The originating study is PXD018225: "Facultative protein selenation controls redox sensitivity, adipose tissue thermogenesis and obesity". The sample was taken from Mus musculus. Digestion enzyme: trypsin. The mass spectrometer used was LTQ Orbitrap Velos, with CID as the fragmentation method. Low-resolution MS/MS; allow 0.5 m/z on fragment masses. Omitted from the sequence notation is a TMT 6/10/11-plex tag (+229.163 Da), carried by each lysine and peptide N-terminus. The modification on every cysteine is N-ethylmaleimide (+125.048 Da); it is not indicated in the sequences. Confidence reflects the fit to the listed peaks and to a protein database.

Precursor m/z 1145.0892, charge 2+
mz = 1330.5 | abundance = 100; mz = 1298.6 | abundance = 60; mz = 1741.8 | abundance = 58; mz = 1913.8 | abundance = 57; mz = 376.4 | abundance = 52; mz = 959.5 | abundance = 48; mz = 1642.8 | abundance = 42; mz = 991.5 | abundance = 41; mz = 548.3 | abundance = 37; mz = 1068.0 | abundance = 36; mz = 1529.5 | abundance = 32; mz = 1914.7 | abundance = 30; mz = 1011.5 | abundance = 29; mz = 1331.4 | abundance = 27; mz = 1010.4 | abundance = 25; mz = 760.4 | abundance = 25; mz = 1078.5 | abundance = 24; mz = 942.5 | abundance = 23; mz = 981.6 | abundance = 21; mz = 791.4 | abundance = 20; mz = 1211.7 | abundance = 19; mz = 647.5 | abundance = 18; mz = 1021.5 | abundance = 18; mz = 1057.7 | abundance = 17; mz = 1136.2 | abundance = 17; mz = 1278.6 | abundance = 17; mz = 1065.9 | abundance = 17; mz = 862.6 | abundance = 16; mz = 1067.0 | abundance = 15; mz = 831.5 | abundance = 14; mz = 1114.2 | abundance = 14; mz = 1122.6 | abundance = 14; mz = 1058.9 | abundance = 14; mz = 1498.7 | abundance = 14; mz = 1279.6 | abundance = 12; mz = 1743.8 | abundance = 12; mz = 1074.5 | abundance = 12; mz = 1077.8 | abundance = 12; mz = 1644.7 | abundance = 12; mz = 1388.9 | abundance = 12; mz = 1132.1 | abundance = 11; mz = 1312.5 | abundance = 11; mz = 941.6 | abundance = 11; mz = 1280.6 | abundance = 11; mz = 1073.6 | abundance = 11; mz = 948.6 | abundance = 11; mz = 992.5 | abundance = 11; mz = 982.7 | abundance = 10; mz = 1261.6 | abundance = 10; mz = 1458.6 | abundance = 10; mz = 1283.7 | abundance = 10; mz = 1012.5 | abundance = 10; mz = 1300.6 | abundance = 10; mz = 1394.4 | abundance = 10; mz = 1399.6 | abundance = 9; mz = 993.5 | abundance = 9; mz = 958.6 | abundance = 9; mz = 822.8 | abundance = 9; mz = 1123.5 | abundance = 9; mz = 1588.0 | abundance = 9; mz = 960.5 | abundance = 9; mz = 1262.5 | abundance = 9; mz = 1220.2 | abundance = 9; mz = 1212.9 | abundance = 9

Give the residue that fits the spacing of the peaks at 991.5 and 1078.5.
The match is serine (S): gap 87.0, residue mass 87.0.

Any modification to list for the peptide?
No.

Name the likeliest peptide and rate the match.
{"CVAYAESHDQALVGDK": "99%"}

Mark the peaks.
376.4 (y1); 548.3 (y3); 647.5 (y4); 760.4 (y5); 831.5 (y6); 959.5 (y7); 1074.5 (y8); 1211.7 (y9); 1298.6 (y10); 1498.7 (y12); 791.4 (b4); 991.5 (b6); 1078.5 (b7); 1330.5 (b9); 1458.6 (b10); 1529.5 (b11); 1642.8 (b12); 1741.8 (b13); 1913.8 (b15); 941.6 (y7-H2O); 942.5 (y7-NH3); 1312.5 (b9-H2O); 1136.2 (precursor-H2O++); 960.5 (y7 isotope); 992.5 (b6 isotope); 1331.4 (b9 isotope); 1914.7 (b15 isotope)

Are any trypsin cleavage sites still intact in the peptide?
Missed sites: 0.